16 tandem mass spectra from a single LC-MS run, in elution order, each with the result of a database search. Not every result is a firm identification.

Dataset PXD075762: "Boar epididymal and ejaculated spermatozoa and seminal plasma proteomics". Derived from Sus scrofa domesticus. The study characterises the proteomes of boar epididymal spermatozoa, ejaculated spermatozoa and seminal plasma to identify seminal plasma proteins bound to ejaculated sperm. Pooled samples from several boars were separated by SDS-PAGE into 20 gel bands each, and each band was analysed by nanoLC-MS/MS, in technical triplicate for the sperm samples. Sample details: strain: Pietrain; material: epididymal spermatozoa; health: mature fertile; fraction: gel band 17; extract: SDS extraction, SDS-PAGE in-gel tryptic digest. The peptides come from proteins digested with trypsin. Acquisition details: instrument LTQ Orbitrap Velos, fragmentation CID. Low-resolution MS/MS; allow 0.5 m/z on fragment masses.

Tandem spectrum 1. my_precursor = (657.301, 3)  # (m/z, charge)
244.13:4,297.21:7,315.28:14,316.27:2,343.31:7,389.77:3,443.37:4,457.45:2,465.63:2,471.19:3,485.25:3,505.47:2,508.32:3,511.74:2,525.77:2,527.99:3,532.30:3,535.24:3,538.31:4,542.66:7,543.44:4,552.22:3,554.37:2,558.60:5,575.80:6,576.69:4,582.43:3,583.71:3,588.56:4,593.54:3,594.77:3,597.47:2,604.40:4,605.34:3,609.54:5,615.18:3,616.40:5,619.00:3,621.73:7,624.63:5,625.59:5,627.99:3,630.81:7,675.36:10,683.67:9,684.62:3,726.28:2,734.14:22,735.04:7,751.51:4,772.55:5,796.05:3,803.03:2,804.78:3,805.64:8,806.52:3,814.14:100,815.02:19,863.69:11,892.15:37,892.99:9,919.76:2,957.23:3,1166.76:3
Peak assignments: 244.13 [b3] | 315.28 [a4] | 343.31 [b4] | 511.74 [y8++] | 683.67 [y11++] | 734.14 [y12++] | 814.14 [y13++] | 863.69 [y14++] | 892.15 [y15++]
Matches:
1. GEGVC(cam)TTQNSQQC(cam)MLKK at M+1 (less likely, 35%)
2. GEGVC(cam)TTQN(deam)SQQC(cam)MLKK (less likely, 30%)
3. GEGVC(cam)TTQ(deam)NSQQC(cam)MLKK (less likely, 15%)
From protein: Acrosomal vesicle protein 1 (ACRV1, D3K5J6)
Organism: Sus scrofa

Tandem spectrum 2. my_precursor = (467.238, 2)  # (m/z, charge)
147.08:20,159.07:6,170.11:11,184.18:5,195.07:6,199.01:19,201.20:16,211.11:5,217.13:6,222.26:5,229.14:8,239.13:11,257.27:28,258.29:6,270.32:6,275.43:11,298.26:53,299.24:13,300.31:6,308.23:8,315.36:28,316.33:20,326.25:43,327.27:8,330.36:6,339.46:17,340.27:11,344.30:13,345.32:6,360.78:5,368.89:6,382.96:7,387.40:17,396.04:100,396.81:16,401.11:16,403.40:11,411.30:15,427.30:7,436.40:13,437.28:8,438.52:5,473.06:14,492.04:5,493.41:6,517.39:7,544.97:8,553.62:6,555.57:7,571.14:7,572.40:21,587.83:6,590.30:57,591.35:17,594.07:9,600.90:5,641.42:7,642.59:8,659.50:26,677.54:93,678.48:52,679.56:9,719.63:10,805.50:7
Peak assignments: 147.08 [y1] | 211.11 [b2] | 493.41 [y3] | 641.42 [b5-H2O] | 659.50 [b5]
Matches:
1. LPETW(diox)QK (about even, 40%)

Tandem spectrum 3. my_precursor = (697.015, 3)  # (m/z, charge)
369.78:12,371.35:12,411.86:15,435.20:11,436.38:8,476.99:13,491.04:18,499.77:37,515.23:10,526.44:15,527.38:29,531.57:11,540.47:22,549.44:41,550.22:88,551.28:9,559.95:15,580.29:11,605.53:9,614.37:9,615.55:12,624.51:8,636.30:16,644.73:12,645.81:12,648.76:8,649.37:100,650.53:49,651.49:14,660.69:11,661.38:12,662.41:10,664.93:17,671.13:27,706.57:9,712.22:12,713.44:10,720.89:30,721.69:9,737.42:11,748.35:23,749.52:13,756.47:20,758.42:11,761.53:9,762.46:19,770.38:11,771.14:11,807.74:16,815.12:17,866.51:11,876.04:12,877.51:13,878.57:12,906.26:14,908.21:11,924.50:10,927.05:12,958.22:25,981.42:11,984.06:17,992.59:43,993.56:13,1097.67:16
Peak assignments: 435.20 [y3] | 499.77 [b8++] | 527.38 [b4] | 549.44 [b9++] | 550.22 [y4] | 551.28 [y4 iso1] | 649.37 [y5] | 650.53 [y5 iso1] | 720.89 [b12++] | 748.35 [y6] | 749.52 [y6 iso1] | 756.47 [b6] | 770.38 [b13++] | 877.51 [y7] | 958.22 [b16++ or y16-H2O++] | 992.59 [y8] | 993.56 [y8 iso1] | 1097.67 [b9]
Matches:
1. RLQ(deam)QTQNQVDEVVDIM(ox)R (less likely, 25%)
2. RLQQ(deam)TQNQVDEVVDIM(ox)R (less likely, 25%)
3. RLQQTQ(deam)NQVDEVVDIM(ox)R (less likely, 25%)
4. RLQQTQN(deam)QVDEVVDIM(ox)R (less likely, 10%)
Same sequence; the site is what is uncertain.

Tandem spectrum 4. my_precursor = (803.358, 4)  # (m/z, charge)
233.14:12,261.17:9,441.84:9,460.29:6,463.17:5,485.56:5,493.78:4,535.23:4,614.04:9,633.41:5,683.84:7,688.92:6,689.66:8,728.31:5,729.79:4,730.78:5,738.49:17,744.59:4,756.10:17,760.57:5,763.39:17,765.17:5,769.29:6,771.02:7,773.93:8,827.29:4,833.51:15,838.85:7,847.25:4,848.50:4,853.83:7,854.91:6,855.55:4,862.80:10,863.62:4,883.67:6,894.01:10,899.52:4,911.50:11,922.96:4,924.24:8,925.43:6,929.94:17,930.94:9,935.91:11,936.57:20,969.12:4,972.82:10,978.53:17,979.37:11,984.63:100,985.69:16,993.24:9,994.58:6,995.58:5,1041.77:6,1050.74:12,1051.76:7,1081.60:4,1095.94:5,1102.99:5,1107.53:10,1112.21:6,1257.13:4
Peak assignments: 233.14 [a2] | 261.17 [b2] | 463.17 [b4-H2O] | 763.39 [y6] | 862.80 [y14++] | 929.94 [y24+++] | 936.57 [y15++] | 993.24 [y16++] | 1050.74 [y17++] | 1102.99 [b19++] | 1107.53 [y18++] | 1257.13 [y21++]
Matches:
1. FIYGGC(cam)QGNNNNFQSEN(deam)VC(cam)KDIC(cam)SQKK (less likely, 25%)
2. FIYGGC(cam)QGNNN(deam)NFQSENVC(cam)KDIC(cam)SQKK (less likely, 20%)
3. FIYGGC(cam)QGNN(deam)NNFQSENVC(cam)KDIC(cam)SQKK (less likely, 15%)
4. FIYGGC(cam)QGNNNN(deam)FQSENVC(cam)KDIC(cam)SQKK (less likely, 15%)
Same sequence; the site is what is uncertain.

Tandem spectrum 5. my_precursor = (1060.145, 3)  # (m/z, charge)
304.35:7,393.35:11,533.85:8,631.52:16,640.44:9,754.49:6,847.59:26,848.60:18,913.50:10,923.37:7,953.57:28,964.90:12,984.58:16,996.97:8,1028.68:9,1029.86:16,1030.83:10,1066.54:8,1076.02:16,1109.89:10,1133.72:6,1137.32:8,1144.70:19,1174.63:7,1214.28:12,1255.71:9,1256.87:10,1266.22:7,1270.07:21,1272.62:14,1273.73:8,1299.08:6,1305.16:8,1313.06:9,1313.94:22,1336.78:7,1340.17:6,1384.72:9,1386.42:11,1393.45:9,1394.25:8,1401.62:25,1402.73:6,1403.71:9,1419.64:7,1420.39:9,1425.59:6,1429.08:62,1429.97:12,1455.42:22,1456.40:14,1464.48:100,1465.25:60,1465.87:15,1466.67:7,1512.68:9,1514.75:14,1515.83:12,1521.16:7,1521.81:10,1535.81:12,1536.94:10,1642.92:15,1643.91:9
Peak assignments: 304.35 [b3-H2O] | 393.35 [b4] | 631.52 [y5] | 640.44 [b6] | 847.59 [y7] | 913.50 [b8] | 953.57 [b16++ or y23+++] | 984.58 [y8] | 1028.68 [b9] | 1076.02 [y17++] | 1133.72 [y18++] | 1144.70 [y9] | 1255.71 [y10-H2O] | 1270.07 [y20++] | 1273.73 [y10] | 1313.94 [y21++] | 1384.72 [y11-H2O or y22-H2O++] | 1420.39 [y23-H2O++] | 1429.08 [y23++] | 1464.48 [y24++] | 1515.83 [y12] | 1521.16 [y25++] | 1535.81 [b13] | 1536.94 [b13 iso1]
Matches:
1. HLAAC(cam)SLC(cam)DFC(cam)SLKLEQ(deam)C(cam)HSETNLQR (about even, 60%)

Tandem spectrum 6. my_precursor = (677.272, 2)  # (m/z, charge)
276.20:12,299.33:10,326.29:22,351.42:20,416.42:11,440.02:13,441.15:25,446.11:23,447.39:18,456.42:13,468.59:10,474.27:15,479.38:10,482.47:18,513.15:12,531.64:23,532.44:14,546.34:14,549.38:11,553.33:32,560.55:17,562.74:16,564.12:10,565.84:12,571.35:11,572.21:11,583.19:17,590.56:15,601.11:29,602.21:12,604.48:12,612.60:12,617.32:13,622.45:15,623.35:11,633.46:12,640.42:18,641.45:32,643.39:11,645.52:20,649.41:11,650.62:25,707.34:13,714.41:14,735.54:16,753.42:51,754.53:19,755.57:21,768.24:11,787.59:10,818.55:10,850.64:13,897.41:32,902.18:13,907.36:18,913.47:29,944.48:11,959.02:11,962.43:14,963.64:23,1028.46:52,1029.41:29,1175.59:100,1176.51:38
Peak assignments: 326.29 [y2] | 441.15 [y3] | 553.33 [b5] | 583.19 [y4-H2O] | 601.11 [y4] | 602.21 [y4 iso1] | 640.42 [b6] | 714.41 [y5] | 753.42 [b7] | 754.53 [b7 iso1] | 913.47 [b8] | 1028.46 [b9] | 1029.41 [b9 iso1] | 1175.59 [b10] | 1176.51 [b10 iso1]
Matches:
1. HLAAC(cam)SLC(cam)DFC(cam) (almost certain, 99%)
Mods: carbamidomethylation on C5, carbamidomethylation on C8 and carbamidomethylation on C11
Calculated monoisotopic mass: 1352.5312 Da
Cleavages seen: 6 of 10
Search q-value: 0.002
Peptide ends: one end was not made by the enzyme

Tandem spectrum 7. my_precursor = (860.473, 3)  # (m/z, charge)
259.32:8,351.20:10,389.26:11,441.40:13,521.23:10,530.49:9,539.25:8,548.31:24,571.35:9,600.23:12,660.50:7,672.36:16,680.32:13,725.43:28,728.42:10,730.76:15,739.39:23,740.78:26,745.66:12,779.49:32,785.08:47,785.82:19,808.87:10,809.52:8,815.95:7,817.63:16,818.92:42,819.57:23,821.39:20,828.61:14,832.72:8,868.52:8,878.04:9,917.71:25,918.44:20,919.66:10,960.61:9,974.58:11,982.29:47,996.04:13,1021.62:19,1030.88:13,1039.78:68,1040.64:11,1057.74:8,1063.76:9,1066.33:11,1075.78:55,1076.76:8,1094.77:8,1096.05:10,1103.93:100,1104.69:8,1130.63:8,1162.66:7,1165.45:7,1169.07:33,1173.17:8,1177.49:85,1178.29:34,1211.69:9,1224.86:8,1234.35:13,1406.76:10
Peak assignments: 600.23 [b6-NH3] | 725.43 [y13++] | 728.42 [b7-H2O] | 739.39 [y6] | 785.08 [y21+++] | 809.52 [y14-H2O++] | 818.92 [y14++] | 917.71 [y16++] | 960.61 [b18-H2O++] | 982.29 [y17++] | 1039.78 [y18++] | 1063.76 [y9] | 1094.77 [y20-H2O++] | 1103.93 [y20++] | 1130.63 [b10] | 1177.49 [y21++] | 1224.86 [y22-H2O++]
Matches:
1. LIFGAN(deam)EVVWGSNKPVKPPLQER (about even, 50%)
2. LIFGANEVVWGSN(deam)KPVKPPLQER (less likely, 25%)
Same sequence; the site is what is uncertain.

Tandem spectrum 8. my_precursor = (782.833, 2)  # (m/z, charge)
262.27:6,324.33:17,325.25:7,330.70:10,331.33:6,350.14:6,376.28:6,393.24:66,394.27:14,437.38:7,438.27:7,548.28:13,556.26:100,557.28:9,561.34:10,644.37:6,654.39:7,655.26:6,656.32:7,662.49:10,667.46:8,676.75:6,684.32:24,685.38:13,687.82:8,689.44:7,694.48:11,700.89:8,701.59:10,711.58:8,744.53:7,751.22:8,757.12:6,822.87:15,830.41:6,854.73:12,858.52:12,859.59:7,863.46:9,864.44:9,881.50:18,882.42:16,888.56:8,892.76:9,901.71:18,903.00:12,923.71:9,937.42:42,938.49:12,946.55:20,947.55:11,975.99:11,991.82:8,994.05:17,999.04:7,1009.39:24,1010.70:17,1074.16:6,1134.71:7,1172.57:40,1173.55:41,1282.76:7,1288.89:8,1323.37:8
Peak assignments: 376.28 [y3-NH3] | 393.24 [y3] | 394.27 [y3 iso1] | 556.26 [y4] | 557.28 [y4 iso1] | 667.46 [y5-NH3] | 684.32 [y5] | 685.38 [y5 iso1] | 863.46 [b7-H2O] | 881.50 [b7] | 946.55 [y7] | 947.55 [y7 iso1] | 1009.39 [b8] | 1172.57 [b9]
Matches:
1. IC(cam)DTEYVQYPNY (more likely than not, 80%)

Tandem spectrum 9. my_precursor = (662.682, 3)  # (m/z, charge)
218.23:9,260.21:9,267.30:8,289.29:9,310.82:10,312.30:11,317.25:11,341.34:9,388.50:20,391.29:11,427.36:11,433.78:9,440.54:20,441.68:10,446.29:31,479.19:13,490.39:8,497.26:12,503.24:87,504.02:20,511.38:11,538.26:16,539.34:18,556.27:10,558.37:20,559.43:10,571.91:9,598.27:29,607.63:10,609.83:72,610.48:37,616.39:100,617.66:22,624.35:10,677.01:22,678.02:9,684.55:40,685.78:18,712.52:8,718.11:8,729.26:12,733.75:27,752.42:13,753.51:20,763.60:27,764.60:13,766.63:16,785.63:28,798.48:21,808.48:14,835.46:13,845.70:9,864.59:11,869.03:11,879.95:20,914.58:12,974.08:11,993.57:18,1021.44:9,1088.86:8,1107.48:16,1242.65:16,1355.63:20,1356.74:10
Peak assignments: 317.25 [y3] | 391.29 [b8++] | 446.29 [y4] | 497.26 [y9++ or b10++] | 503.24 [y5] | 538.26 [b6-H2O] | 539.34 [b6-NH3] | 556.27 [b6] | 616.39 [y6] | 677.01 [b13-H2O++] | 684.55 [b7] | 763.60 [y7] | 764.60 [y7 iso1] | 835.46 [b16++] | 845.70 [y16++] | 864.59 [y8] | 993.57 [y9 or b10]
Matches:
1. KPASN(deam)GQPVLETFIGEAAR (highly likely, 90%)
Mods: deamidation on N5
Calculated monoisotopic mass: 1985.0218 Da
Cleavages seen: 10 of 18
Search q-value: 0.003
From protein: Actin like 9 (ACTL9, A0A4X1VLN3)
Organism: Sus scrofa

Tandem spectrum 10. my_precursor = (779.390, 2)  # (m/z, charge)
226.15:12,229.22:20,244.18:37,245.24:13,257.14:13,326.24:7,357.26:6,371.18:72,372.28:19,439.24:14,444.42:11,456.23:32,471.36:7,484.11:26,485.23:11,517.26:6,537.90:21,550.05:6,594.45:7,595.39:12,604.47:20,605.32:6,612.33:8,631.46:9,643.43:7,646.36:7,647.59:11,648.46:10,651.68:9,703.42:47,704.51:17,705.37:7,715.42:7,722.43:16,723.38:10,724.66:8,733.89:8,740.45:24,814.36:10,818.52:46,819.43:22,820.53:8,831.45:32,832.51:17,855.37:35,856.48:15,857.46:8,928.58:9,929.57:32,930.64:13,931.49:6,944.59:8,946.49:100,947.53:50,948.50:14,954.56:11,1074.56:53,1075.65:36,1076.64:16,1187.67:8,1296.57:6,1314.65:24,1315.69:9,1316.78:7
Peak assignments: 226.15 [y2-H2O] | 229.22 [a2] | 244.18 [y2] | 257.14 [b2] | 357.26 [y3] | 371.18 [b3] | 372.28 [b3 iso1] | 444.42 [y4] | 456.23 [a4] | 484.11 [b4] | 485.23 [b4 iso1] | 537.90 [y9++] | 595.39 [b5-NH3] | 604.47 [y5] | 605.32 [y5 iso1] | 612.33 [b5] | 651.68 [y11++] | 703.42 [y6] | 704.51 [y6 iso1] | 722.43 [b6-H2O] | 740.45 [b6] | 818.52 [y7] | 819.43 [y7 iso1] | 855.37 [b7] | 856.48 [b7 iso1] | 928.58 [y8-H2O] | 946.49 [y8] | 947.53 [y8 iso1] | 954.56 [b8] | 1074.56 [y9] | 1075.65 [y9 iso1] | 1187.67 [y10] | 1296.57 [b11-H2O] | 1314.65 [b11] | 1315.69 [b11 iso1]
Matches:
1. C(pyrocam)LNIKQDVC(cam)SLPK (more likely than not, 75%)

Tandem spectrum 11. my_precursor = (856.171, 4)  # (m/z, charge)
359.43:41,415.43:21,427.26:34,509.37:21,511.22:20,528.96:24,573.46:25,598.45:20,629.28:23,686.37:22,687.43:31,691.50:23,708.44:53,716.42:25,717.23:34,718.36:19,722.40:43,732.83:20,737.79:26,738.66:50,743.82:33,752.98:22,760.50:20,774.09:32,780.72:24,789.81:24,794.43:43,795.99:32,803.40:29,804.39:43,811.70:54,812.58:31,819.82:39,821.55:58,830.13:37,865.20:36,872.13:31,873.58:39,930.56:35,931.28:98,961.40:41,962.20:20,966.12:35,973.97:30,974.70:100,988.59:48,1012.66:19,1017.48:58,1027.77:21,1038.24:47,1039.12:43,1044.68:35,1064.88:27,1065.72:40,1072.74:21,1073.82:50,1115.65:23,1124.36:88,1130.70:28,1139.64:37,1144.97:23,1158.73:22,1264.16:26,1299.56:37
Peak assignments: 511.22 [b5-NH3] | 686.37 [y11++ or y18-H2O+++] | 716.42 [y6] | 737.79 [b13++] | 803.40 [b7] | 873.58 [y15++ or y23+++] | 930.56 [y16++] | 961.40 [b18++] | 973.97 [y17++] | 988.59 [b9] | 1038.24 [y18++] | 1072.74 [y9] | 1073.82 [y19++] | 1124.36 [y20++]
Matches:
1. LDNQGKFNAWTAQSNSASEWLQIDLGSQRR at M+1 (more likely than not, 65%)
2. LDNQGKFNAWTAQSN(deam)SASEWLQIDLGSQRR (less likely, 10%)
3. LDNQGKFNAWTAQ(deam)SNSASEWLQIDLGSQRR (less likely, 5%)

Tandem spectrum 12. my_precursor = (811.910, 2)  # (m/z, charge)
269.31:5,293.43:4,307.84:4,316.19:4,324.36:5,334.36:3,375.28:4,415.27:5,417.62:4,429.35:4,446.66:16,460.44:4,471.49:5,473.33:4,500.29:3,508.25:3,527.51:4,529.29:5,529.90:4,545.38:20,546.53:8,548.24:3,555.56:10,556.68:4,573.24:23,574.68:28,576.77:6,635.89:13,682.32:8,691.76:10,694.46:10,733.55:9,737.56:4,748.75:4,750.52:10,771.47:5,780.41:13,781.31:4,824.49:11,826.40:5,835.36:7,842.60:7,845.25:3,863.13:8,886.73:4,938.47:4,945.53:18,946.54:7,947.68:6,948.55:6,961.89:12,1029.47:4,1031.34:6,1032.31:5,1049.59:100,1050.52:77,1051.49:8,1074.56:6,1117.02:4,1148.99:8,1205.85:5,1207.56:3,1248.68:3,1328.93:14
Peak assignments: 545.38 [y4] | 546.53 [y4 iso1] | 573.24 [b5] | 574.68 [y9++] | 771.47 [y6] | 1049.59 [y8] | 1050.52 [y8 iso1]
Matches:
1. ETENVDYLIQELR at M+1 (about even, 45%)

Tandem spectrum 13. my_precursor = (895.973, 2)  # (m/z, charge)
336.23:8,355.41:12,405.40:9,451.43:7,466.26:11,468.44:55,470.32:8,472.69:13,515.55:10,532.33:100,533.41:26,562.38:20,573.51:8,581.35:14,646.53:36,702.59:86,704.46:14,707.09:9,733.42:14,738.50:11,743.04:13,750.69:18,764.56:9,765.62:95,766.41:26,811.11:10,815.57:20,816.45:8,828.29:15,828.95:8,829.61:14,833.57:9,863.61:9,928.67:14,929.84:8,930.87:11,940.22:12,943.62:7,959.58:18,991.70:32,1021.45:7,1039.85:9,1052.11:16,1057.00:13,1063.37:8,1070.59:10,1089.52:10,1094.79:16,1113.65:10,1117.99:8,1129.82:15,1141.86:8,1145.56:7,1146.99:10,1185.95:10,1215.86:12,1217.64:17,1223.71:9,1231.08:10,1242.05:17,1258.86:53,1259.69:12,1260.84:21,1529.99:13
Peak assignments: 532.33 [y4] | 533.41 [y4 iso1] | 702.59 [y6] | 765.62 [y14++] | 815.57 [y7] | 816.45 [y7 iso1] | 928.67 [y8] | 929.84 [y8 iso1] | 1070.59 [b10-H2O] | 1145.56 [b11] | 1258.86 [b12] | 1259.69 [b12 iso1] | 1529.99 [y14]
Matches:
1. FLPDSSSQILGLPLM(ox)R at M+1 (less likely, 25%)
2. FLPDSSSQ(deam)ILGLPLM(ox)R (less likely, 10%)
Either deamidation, or the instrument picked a heavier isotope.

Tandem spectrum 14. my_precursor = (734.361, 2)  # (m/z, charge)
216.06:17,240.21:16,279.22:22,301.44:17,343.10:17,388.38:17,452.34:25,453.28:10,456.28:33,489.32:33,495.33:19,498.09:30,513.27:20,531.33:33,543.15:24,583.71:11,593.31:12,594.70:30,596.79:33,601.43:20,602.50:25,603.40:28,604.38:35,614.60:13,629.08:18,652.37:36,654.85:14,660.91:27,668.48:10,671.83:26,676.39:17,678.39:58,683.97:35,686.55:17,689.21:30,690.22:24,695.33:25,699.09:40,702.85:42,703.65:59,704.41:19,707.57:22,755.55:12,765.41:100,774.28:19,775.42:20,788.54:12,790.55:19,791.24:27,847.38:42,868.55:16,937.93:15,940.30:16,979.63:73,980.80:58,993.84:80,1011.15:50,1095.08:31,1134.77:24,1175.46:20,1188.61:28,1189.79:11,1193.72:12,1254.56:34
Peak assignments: 388.38 [y4] | 489.32 [y5] | 513.27 [b4-H2O] | 531.33 [b4] | 602.50 [y6] | 678.39 [b5] | 703.65 [y7] | 765.41 [b6] | 790.55 [y8] | 979.63 [b8] | 980.80 [b8 iso1] | 1193.72 [b10]
Matches:
1. WSQEFSTLTLGQA (almost certain, 99%)
Mods: none
Calculated monoisotopic mass: 1466.7042 Da
Cleavages seen: 7 of 12
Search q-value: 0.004
Peptide ends: one end was not made by the enzyme

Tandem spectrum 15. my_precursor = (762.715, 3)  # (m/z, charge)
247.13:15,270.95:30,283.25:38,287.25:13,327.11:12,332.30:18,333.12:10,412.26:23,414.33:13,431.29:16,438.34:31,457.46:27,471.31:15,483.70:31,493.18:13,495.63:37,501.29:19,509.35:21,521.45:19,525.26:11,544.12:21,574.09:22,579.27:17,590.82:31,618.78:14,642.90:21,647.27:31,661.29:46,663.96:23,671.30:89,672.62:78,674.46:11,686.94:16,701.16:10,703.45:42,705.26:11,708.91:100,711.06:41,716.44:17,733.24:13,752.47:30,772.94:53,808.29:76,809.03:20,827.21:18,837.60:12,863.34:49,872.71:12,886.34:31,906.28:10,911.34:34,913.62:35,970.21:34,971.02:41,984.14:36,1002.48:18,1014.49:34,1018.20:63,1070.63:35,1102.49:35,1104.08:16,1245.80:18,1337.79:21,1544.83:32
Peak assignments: 287.25 [a3] | 414.33 [b4] | 525.26 [b5-H2O] | 574.09 [y5] | 663.96 [b13-H2O++] | 671.30 [y6] | 672.62 [b13++] | 716.44 [b14++] | 772.94 [b15++] | 808.29 [b16++] | 970.21 [b10 or b19++] | 1018.20 [b20-H2O++] | 1070.63 [b21++] | 1102.49 [y10] | 1544.83 [b15]
Matches:
1. SLNVEPDGTGLTC(cam)SLAPNIISQ (highly likely, 90%)
Mods: carbamidomethylation on C13
Calculated monoisotopic mass: 2285.1209 Da
Cleavages seen: 8 of 21
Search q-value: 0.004
From protein: Peroxiredoxin-5 (PRDX5, A0A8D0VPF4)
Organism: Sus scrofa
Peptide ends: one end was not made by the enzyme

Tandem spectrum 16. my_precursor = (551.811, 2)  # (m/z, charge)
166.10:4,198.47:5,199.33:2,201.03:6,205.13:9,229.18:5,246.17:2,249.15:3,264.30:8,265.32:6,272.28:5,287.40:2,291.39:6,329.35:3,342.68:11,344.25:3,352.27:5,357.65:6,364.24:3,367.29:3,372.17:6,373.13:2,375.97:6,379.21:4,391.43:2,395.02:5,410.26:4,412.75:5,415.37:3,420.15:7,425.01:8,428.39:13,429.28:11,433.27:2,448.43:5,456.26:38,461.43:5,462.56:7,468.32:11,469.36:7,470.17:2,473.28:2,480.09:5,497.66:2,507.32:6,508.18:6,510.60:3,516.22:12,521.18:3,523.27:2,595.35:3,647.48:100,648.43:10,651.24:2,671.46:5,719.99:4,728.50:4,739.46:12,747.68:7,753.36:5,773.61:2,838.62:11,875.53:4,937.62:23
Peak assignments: 166.10 [y1] | 272.28 [b3] | 364.24 [y3] | 428.39 [a5] | 456.26 [b5] | 647.48 [y6] | 648.43 [y6 iso1] | 739.46 [b8] | 838.62 [b9] | 937.62 [b10]
Matches:
1. VGDAIPSVVVF (almost certain, 99%)
Mods: none
Calculated monoisotopic mass: 1101.6070 Da
Cleavages seen: 5 of 10
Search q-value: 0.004
Peptide ends: one end was not made by the enzyme